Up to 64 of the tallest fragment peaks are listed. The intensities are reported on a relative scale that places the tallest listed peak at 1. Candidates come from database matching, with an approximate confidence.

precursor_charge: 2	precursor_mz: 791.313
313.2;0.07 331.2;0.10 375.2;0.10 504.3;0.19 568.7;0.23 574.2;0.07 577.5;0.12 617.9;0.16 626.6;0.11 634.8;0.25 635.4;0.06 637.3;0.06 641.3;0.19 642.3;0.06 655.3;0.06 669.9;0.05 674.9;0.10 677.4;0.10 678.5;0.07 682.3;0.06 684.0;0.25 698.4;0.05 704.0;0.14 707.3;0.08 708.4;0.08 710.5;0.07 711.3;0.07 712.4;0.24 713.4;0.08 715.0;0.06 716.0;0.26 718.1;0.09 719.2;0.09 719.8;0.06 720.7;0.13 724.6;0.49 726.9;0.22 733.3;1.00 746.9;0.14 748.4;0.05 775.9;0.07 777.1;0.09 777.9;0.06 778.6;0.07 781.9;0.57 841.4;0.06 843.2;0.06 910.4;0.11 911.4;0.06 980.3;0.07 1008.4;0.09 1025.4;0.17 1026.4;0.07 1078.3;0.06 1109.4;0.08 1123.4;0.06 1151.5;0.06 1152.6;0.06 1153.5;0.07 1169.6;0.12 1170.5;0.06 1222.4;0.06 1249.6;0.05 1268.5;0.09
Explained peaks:
  313.2 b3-H2O+
  331.2 b3+
  375.2 y3+
  504.3 y4+
  574.2 b5+
  577.5 y10-H3PO4++
  626.6 y10++
  634.8 y11-H3PO4++
  641.3 y5+
  642.3 y5+ isotope
  655.3 b12-H3PO4++
  674.9 y11-H2O++
  684.0 y11++
  712.4 y6+
  713.4 y6+ isotope
  781.9 p-H2O++
  841.4 y7+
  843.2 b8-H3PO4+
  910.4 y8-H3PO4+
  911.4 y8-H3PO4+ isotope
  980.3 b9-H3PO4+
  1008.4 y8+
  1025.4 y9-H3PO4+
  1026.4 y9-H3PO4+ isotope
  1078.3 b9+
  1109.4 b10-H3PO4+
  1123.4 y9+
  1153.5 y10-H3PO4+
  1222.4 b11-H3PO4+
  1268.5 y11-H3PO4+
Sequence: SQDQDS[Phospho]EAHELSR
Certainty: confident
Competing matches: none in contention
Mods: phosphorylation on S6 | Chemical formula: C58H93N20O30P | Intensity explained: 45% | Protein match: Zinc finger CCCH domain-containing protein 18 (Zc3h18, Q0P678) | Location: 75-87 | Protein's organism: Mus musculus | Precursor neutral mass: 1580.611 Da | Stretches of unproven order: S1-Q2, L11-R13

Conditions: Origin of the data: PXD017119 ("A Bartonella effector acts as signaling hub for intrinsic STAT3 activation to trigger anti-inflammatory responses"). Sample origin: Mus musculus. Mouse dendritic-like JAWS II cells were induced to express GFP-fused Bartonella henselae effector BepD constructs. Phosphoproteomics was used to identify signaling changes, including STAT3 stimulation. Sample details: strain: JAWS II; extract: TiO2 phosphopeptide enrichment. Mass spectrometer used: LTQ Orbitrap Elite. Fragment tolerance: 0.5 m/z.